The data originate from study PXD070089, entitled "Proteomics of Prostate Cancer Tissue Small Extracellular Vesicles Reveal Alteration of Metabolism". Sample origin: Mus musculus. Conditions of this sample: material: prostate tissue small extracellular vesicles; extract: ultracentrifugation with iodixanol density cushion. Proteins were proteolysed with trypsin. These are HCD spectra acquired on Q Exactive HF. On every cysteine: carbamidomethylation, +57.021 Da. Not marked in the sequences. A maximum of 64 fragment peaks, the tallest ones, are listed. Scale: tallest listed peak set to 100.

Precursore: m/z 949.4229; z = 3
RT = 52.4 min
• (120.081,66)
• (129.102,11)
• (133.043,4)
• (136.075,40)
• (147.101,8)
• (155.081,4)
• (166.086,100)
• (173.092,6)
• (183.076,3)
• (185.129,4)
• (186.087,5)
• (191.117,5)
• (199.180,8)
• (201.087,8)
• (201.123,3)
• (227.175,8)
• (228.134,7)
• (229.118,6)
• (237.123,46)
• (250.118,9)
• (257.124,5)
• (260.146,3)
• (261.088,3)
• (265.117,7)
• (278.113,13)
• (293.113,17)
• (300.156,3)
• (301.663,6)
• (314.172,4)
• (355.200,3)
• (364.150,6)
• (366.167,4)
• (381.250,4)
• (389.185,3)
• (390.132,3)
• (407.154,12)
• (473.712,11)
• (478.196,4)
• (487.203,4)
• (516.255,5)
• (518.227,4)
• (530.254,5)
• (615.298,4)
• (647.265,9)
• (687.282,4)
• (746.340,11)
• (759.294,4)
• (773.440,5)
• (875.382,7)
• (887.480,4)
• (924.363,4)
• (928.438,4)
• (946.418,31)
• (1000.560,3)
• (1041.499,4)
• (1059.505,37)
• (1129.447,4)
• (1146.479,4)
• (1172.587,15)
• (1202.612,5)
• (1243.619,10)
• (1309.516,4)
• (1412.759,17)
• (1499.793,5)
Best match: MKEEEVEALLAGQEDSNGCINYEAF [0.99]
Mods: only the fixed ones | Elemental formula: C120H184N30O46S2 | Error: +1.6 ppm | Explained intensity: 82% | Cleavages seen: 13 of 24 | Source protein: Myosin light chain 1/3, skeletal muscle isoform (Myl1, P05977) | Location: 157-181 | Organism: Mus musculus | Precursor neutral mass: 2845.247 Da | Order not shown by the fragments: M1-K2, G12-Y22
Fragment matches: 166.086 [y1]; 120.081 [Imm-F]; 237.123 [y2]; 136.075 [Imm-Y]; 1059.505 [b9]; 946.418 [b8]; 293.113 [int(YE)]; 1172.587 [b10]; 278.113 [int(NY)]; 407.154 [int(NYE)]; 746.340 [b6]; 473.712 [b8(2+)]; 1243.619 [b11]; 250.118 [int(NY-CO)]; 647.265 [b5]; 199.180 [int(LL-CO)]; 201.087 [int(EA)]; 227.175 [int(LL)]; 875.382 [b7]; 265.117 [int(YE-CO)]; 228.134 [int(IN)]; 364.150 [int(YEA)]; 173.092 [int(EA-CO)]; 229.118 [int(EV)]; 530.254 [b9(2+)]; 257.124 [int(AGQ)]; 186.087 [int(GQ)]; 185.129 [int(AL)]; 1041.499 [b9-H2O]; 487.203 [int(EEEV)]; 478.196 [int(NYEA)]; 366.167 [y3]; 314.172 [int(EAL)]; 133.043 [Imm-C(cam)]; 518.227 [b4]; 183.076 [int(EA-H2O)]; 300.156 [int(VEA)]; 389.185 [b3]; 201.123 [int(EV-CO)]; 260.146 [b2]